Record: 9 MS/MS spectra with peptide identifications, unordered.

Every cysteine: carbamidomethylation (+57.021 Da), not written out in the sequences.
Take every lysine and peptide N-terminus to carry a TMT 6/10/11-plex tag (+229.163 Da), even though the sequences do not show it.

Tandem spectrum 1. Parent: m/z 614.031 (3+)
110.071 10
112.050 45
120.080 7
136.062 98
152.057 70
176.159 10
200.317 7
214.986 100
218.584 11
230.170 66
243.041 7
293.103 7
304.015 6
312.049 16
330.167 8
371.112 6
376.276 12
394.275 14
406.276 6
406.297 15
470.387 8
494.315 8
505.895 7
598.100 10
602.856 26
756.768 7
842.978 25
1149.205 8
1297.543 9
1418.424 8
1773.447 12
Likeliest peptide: KVTAETDFNK
Assignment confidence: 0.90
Protein: SRC kinase signaling inhibitor 1 (SRCIN1, Q9C0H9)
Assignments:
120.080 F immonium
230.170 whole tag
376.276 y1
394.275 b3++
494.315 b5++

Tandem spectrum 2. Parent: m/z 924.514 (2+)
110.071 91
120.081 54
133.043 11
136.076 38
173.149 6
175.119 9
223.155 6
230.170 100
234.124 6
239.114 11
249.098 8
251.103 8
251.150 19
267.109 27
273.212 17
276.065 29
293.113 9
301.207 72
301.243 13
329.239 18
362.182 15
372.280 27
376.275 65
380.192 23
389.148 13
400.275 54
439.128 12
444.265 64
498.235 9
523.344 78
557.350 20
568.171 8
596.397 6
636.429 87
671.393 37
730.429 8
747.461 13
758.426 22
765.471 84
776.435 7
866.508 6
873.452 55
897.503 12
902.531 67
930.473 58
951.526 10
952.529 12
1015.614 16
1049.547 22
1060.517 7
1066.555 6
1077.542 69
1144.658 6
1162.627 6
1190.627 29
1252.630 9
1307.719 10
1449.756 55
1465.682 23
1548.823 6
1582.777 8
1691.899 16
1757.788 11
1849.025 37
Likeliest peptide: AVPVWDVLASGYVSR
Assignment confidence: 0.90
Protein: Epiplakin (EPPK1, P58107)
Assignments:
136.076 Y immonium
175.119 y1
230.170 whole tag
273.212 a1
301.207 b1
372.280 a2
400.275 b2
596.397 b4
897.503 b6
951.526 y9
952.529 y9 13C
1066.555 y10
1252.630 y11

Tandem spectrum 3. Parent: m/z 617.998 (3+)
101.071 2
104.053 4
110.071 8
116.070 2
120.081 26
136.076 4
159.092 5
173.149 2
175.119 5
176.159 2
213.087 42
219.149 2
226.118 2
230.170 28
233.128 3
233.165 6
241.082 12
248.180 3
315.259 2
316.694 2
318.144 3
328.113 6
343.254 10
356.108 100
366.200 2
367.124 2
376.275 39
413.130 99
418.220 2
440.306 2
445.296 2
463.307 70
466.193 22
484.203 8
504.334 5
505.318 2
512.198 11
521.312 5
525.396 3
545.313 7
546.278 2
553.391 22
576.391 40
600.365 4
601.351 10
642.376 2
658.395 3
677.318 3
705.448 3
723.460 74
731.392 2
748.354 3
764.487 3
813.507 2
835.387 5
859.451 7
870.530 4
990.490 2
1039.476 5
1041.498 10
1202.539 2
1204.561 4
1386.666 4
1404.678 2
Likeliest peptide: LPLPYGFSAMQGWR
Assignment confidence: 0.90
Protein: Protein phosphatase 1G (PPM1G, O15355)
Assignments:
101.071 Q immonium
104.053 M immonium
120.081 F immonium
136.076 Y immonium
159.092 W immonium
175.119 y1
230.170 whole tag
315.259 a1
343.254 b1
418.220 y3
440.306 b2
525.396 a3
546.278 y4
553.391 b3
677.318 y5
748.354 y6
813.507 b5
835.387 y7
870.530 b6
1039.476 y9
1202.539 y10

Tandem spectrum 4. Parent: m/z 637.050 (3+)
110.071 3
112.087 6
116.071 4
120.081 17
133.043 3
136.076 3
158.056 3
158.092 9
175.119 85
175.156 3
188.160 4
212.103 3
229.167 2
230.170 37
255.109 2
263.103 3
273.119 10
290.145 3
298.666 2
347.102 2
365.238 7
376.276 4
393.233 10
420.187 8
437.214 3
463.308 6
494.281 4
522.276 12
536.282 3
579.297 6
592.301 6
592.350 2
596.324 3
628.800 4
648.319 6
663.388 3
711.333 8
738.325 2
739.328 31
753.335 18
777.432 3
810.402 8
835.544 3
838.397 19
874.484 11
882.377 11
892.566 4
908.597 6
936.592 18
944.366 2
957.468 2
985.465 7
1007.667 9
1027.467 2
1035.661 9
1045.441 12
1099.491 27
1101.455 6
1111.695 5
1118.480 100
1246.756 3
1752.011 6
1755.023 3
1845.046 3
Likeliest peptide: FKTTVPNAESK
Assignment confidence: 0.90
Protein: THO complex subunit 2 (THOC2, Q8NI27)
Assignments:
120.081 F immonium
230.170 whole tag
376.276 y1
463.308 y2
592.350 y3
663.388 y4
777.432 y5
835.544 b3
874.484 y6
908.597 a4
936.592 b4
1007.667 a5
1035.661 b5
1246.756 b7

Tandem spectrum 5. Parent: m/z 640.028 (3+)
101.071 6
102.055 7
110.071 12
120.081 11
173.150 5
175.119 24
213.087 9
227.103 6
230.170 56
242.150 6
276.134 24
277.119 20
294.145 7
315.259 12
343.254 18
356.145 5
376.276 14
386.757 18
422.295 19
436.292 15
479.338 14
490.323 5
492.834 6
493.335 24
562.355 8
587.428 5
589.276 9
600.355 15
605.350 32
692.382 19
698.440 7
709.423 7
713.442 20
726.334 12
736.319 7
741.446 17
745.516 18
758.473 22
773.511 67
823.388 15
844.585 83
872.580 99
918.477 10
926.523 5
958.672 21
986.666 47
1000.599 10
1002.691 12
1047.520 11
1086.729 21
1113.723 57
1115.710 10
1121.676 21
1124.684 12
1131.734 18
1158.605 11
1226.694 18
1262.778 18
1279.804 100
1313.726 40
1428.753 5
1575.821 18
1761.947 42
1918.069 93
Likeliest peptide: IFDSPEELPKER
Assignment confidence: 0.99
Protein: Nuclear pore complex protein Nup214 (NUP214, P35658)
Assignments:
102.055 E immonium
120.081 F immonium
175.119 y1
230.170 whole tag
315.259 a1
343.254 b1
490.323 b2
605.350 b3
692.382 b4
741.446 y4-NH3
758.473 y4
918.477 b6
1000.599 y6
1047.520 b7
1226.694 y8
1313.726 y9
1428.753 y10
1575.821 y11
1918.069 p

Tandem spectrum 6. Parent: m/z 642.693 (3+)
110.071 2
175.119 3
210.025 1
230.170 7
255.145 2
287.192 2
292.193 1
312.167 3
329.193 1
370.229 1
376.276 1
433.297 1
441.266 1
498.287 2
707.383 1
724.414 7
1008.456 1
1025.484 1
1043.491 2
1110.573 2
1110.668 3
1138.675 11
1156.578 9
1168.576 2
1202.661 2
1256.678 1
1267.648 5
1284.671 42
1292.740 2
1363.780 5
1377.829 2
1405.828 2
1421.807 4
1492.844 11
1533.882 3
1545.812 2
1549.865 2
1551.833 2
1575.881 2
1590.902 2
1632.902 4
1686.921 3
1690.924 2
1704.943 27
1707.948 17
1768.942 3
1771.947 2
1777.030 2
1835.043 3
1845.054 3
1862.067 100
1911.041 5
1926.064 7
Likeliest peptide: GM(ox)AGPEGKPGLQGPR
Assignment confidence: 0.90
Protein: Collagen alpha-1(VII) chain (COL7A1, Q02388)
Assignments:
175.119 y1
230.170 whole tag
255.145 y2-NH3
287.192 b1
312.167 y3-NH3
329.193 y3
370.229 b2-CH4SO
441.266 b3-CH4SO
498.287 y13+++
707.383 y7-NH3
724.414 y7
1202.661 b8
1292.740 b10-CH4SO
1405.828 b11-CH4SO
1421.807 y12
1492.844 y13
1533.882 b12-CH4SO
1575.881 y14-CH4SO
1590.902 b13-CH4SO
1926.064 p

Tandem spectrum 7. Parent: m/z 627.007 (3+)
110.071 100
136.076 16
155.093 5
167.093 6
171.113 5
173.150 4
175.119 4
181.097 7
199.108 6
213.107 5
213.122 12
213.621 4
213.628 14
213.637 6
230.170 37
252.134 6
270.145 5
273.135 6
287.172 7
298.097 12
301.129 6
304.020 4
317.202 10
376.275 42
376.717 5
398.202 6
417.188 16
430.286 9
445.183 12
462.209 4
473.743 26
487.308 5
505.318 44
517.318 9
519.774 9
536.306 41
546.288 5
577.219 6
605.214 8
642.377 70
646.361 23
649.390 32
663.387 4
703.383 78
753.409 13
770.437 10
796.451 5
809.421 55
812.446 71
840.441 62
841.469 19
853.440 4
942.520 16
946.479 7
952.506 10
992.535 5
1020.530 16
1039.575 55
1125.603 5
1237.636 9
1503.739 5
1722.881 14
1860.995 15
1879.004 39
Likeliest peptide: SLSEGHPTAQHEK
Assignment confidence: 0.99
Protein: Very long-chain specific acyl-CoA dehydrogenase, mitochondrial (ACADVL, P49748)
Assignments:
110.071 H immonium
171.113 internal PT-CO
181.097 internal PT-H2O
199.108 internal PT
230.170 whole tag
252.134 internal PTA-H2O
270.145 internal PTA
317.202 b1
376.275 y1
376.717 y4-H2O++
398.202 internal PTAQ
430.286 b2
487.308 y2-H2O
505.318 y2
517.318 b3
519.774 b8++
546.288 b9-H2O++
642.377 y3
646.361 b4
703.383 b5
753.409 y4-NH3
770.437 y4
812.446 a6
840.441 b6
841.469 y5
942.520 y6
1020.530 b8-H2O
1039.575 y7
1237.636 b10
1503.739 b12
1879.004 p

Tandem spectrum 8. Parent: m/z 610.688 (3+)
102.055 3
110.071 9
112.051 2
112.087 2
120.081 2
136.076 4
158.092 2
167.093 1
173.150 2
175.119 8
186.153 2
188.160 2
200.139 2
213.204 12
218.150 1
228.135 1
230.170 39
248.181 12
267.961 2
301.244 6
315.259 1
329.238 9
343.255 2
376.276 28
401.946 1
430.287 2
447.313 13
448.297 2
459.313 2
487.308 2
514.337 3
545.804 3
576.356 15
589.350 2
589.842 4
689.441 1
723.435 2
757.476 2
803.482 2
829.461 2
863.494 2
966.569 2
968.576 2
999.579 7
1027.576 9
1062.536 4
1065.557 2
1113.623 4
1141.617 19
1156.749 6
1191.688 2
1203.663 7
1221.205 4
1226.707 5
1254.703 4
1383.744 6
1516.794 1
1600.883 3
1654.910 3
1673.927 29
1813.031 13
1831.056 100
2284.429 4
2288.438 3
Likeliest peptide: GRPSLTGENLEAK
Assignment confidence: 0.99
Protein: Uncharacterized protein KIAA1671 (KIAA1671, Q9BY89)
Assignments:
102.055 E immonium
112.087 R-NH3 immonium
230.170 whole tag
376.276 y1
430.287 y2-NH3
447.313 y2
545.804 y8++
576.356 y3
689.441 y4
723.435 b5-NH3
803.482 y5
999.579 a8
1027.576 b8
1113.623 a9
1141.617 b9
1226.707 a10
1254.703 b10
1383.744 b11

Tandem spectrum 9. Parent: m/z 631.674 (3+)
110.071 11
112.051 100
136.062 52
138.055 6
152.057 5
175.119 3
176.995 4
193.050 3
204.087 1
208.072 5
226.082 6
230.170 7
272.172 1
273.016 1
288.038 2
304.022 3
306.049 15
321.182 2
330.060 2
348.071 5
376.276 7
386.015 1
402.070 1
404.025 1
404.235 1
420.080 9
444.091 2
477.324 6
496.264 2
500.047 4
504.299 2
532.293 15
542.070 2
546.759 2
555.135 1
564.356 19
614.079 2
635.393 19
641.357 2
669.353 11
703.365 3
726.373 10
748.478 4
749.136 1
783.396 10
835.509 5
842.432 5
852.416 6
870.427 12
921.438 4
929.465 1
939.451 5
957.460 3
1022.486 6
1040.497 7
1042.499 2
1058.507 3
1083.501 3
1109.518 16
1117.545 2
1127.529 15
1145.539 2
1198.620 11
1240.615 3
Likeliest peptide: SSQHGGSSTSLASTK
Assignment confidence: 0.99
Protein: Serine/threonine-protein kinase DCLK1 (DCLK1, O15075)
Assignments:
110.071 H immonium
230.170 whole tag
376.276 y1
404.235 b2
477.324 y2
504.299 a3
532.293 b3
564.356 y3
635.393 y4
641.357 a4
669.353 b4
726.373 b5
748.478 y5
783.396 b6
835.509 y6
842.432 a7
852.416 b7-H2O
870.427 b7
929.465 a8
939.451 b8-H2O
957.460 b8
1040.497 b9-H2O
1058.507 b9
1117.545 a10
1127.529 b10-H2O
1145.539 b10
1240.615 b11-H2O

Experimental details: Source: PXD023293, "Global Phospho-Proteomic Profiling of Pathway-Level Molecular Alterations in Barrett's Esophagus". Species of origin: Homo sapiens. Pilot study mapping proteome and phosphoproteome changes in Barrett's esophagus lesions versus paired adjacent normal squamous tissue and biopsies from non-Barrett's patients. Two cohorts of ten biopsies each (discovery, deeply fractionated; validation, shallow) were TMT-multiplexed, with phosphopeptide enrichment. The proteins had been digested by trypsin. Instrument = Q Exactive HF-X. Fragments with a clear isotope pattern were recalculated as singly charged ions.